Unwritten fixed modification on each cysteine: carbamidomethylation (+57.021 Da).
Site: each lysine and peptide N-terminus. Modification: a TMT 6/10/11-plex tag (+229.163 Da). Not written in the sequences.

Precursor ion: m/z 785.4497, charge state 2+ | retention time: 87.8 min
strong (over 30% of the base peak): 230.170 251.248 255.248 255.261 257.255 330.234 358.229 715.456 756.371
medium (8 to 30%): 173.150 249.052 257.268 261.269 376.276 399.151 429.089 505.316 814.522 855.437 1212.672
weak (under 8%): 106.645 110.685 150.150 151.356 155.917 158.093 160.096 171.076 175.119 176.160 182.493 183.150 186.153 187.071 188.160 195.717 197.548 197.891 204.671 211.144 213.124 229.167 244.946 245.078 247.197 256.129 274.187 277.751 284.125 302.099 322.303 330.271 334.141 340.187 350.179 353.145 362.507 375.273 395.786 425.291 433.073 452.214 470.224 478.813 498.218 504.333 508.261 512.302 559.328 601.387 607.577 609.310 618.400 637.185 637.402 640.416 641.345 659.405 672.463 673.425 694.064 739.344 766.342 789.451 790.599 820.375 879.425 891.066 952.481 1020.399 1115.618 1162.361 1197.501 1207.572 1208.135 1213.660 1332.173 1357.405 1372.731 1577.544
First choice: QPGEDVPIEK
ID confidence: 99%
PTMs: only the fixed ones; Elemental formula: C64[13C]8H118N14[15N]2O22; Share of listed intensity explained: 43%; Bond coverage: 9 of 9; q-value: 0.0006; Measured neutral mass: 1568.885 Da
Interpreted peaks: 230.170 tag ion, 715.456 y4, 358.229 b1, 330.234 a1, 756.371 b5, 399.151 int. PGED, 376.276 y1, 814.522 y5, 505.316 y2, 1212.672 y9, 855.437 b6, 284.125 int. PGE, 498.218 int. PGEDV, 302.099 int. GED, 618.400 y3, 512.302 b3, 739.344 b5-NH3, 952.481 b7, 1115.618 y8, 641.345 b4, 340.187 int. PIE

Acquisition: The biological material was derived from Cyprinodon variegatus. Conditions of this sample: run type: fraction series; material: liver; sex: male; TMT mix: 5 ethinyl estradiol 100 ng/L pools and 5 solvent control (DMSO) pools; time: 7 days exposure. Enzymatic digestion was performed using trypsin. Instrument = LTQ Orbitrap Elite.